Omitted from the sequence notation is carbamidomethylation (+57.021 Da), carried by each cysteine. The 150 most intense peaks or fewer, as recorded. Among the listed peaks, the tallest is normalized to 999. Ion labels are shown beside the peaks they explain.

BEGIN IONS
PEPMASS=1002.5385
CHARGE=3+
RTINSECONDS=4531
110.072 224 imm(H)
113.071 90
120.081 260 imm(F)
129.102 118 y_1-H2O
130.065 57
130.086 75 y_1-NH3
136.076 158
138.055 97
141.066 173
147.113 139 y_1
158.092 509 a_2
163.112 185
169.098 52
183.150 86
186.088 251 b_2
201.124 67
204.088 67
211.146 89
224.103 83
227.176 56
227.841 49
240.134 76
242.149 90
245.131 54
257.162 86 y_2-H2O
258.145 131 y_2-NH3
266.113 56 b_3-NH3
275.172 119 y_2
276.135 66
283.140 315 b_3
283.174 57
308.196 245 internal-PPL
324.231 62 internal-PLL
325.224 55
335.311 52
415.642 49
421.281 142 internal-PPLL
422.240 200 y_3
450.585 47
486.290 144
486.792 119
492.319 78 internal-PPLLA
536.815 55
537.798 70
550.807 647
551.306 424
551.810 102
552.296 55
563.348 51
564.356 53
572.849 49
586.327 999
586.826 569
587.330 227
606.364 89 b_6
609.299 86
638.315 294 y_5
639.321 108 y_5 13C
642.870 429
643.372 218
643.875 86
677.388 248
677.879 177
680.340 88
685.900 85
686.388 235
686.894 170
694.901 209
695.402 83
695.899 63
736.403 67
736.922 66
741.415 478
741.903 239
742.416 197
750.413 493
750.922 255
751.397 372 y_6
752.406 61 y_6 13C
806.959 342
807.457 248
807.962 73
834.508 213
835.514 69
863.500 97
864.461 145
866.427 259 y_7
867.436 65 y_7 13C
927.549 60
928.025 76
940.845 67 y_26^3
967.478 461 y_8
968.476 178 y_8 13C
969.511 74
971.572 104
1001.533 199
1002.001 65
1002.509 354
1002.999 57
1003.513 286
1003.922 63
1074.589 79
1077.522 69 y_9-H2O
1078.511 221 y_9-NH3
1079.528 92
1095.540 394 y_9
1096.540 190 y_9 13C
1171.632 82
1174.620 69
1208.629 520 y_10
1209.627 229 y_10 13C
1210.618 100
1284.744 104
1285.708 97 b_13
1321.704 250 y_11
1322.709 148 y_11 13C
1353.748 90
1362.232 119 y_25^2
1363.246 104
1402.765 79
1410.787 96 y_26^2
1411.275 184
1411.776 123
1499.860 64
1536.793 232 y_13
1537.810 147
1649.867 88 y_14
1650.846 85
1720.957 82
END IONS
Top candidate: NAPPLLAASLAHEALSQLLQTDLSEFQK (prob. 99%)
Modifications: none
Elemental formula: C134H217N35O43
Backbone bonds with an ion: 16 of 27
Source protein: Protein phosphatase 1F (PPM1F, G1SEK2)
Protein positions: 70-97
Residues whose order the peaks leave open: N1-A2, P4-L6, A7-E13, S16-Q17, S24-E25

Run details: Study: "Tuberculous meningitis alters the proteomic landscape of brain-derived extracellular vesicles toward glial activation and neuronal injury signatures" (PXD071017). The biological material was derived from Oryctolagus cuniculus. The sample: material: brain-derived extracellular vesicles. Digestion was done with trypsin. The peptides were measured on Orbitrap Exploris 240.